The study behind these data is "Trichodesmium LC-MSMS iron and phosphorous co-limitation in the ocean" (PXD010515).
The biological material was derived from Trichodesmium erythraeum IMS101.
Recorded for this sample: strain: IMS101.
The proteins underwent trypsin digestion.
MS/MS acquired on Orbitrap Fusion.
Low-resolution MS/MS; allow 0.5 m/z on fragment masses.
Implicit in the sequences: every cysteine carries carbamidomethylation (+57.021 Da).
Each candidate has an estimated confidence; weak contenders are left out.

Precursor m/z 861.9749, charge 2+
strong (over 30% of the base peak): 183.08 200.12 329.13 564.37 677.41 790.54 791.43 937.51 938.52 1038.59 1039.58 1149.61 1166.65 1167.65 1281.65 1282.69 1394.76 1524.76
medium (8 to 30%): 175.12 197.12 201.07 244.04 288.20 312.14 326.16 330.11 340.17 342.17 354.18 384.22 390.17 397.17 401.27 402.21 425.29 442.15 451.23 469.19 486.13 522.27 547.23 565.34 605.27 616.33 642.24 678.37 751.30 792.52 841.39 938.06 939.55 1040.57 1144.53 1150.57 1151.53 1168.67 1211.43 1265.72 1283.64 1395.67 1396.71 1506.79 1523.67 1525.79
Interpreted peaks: 175.12 y1; 183.08 b2-17; 200.12 b2; 288.20 y2; 312.14 b3-17; 329.13 b3; 384.22 y3-17; 401.27 y3; 425.29 b4-17; 442.15 b4; 469.19 y7(2+); 547.23 y4-17; 564.37 y4; 677.41 y5; 678.37 y5+i; 790.54 y6; 937.51 y7; 1038.59 y8; 1149.61 y9-17; 1150.57 y9-17+i; 1166.65 y9; 1281.65 y10; 1394.76 y11; 1395.67 y11+i; 1506.79 y12-17
Matches:
  AQELDQTFLLYLLR (almost certain, 99%)
Chemical formula: C80H127N19O23
Calculated monoisotopic mass: 1721.9352 Da
Bond coverage: 12 of 13
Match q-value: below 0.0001
Order not fixed by the main ion series: A1-Q2